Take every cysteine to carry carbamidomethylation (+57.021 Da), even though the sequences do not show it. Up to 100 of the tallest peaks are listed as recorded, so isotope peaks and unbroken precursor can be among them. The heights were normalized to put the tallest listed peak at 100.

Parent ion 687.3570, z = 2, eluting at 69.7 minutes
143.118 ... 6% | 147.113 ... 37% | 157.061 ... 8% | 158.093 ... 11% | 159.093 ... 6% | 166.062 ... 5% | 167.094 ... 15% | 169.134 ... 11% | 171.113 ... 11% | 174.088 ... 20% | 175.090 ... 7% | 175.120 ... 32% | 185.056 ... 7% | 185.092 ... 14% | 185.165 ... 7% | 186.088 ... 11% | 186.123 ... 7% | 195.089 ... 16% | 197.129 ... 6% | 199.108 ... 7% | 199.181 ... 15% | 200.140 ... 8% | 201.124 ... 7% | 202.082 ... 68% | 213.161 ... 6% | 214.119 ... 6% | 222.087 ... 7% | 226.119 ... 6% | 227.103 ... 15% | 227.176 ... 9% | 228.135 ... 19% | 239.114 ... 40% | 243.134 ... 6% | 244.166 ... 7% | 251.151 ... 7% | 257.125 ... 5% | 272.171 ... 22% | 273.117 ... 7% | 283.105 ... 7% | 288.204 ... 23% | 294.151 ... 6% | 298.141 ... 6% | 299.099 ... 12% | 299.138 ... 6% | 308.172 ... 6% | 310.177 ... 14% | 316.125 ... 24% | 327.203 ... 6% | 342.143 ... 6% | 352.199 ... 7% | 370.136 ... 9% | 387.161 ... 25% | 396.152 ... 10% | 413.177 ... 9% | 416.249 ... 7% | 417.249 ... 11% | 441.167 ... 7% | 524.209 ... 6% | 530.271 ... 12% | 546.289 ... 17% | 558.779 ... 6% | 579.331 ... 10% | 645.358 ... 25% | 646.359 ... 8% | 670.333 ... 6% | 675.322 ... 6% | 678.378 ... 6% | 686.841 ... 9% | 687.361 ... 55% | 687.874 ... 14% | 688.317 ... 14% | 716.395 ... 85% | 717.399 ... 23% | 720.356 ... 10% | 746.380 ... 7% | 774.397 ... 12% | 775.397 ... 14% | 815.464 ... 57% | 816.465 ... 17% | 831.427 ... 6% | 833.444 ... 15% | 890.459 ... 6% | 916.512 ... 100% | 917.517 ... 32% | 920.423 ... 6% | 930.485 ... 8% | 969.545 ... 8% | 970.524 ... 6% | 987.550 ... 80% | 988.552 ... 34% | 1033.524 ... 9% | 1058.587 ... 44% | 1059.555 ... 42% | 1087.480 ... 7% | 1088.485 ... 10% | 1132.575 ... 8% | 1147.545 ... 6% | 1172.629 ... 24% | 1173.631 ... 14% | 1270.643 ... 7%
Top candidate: NSNAATVAVEELR - confident
Modifications: none
Formula: C56H96N18O22
Calculated monoisotopic mass: 1372.6947 Da
Precursor mass error: +3.5 ppm
Matched intensity: 57%
Backbone bonds with an ion: 11 of 12
Fragment matches:
916.512	y8
716.395	y6
987.550	y9
202.082	b2
815.464	y7
687.361	prec^2
1058.587	y10
988.552	y9 isotope
175.120	y1
917.517	y8 isotope
387.161	b4
645.358	y5
316.125	b3
1172.629	y11
717.399	y6 isotope
288.204	y2
174.088	a2
546.289	y4
816.465	y7 isotope
1173.631	y11 isotope
299.099	b3-17
171.113	internal VA
417.249	y3
186.088	internal NA
158.093	y1-17
370.136	b4-17
646.359	y5 isotope
969.545	y9-18
185.056	b2-17
201.124	internal TV
143.118	internal VA-28
970.524	y9-17
243.134	internal EL
257.125	internal NAA

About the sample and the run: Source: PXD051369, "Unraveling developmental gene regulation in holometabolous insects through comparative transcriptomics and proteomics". Source species: Bombyx mori. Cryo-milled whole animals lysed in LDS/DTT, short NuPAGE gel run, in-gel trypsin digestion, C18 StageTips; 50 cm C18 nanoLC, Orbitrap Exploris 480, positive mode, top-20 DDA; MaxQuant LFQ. Sample conditions: material: whole animal; time: egg, freshly laid (white); stage: egg. Proteolysis was carried out with trypsin. Spectra were acquired by HCD fragmentation; the instrument was Orbitrap Exploris 480.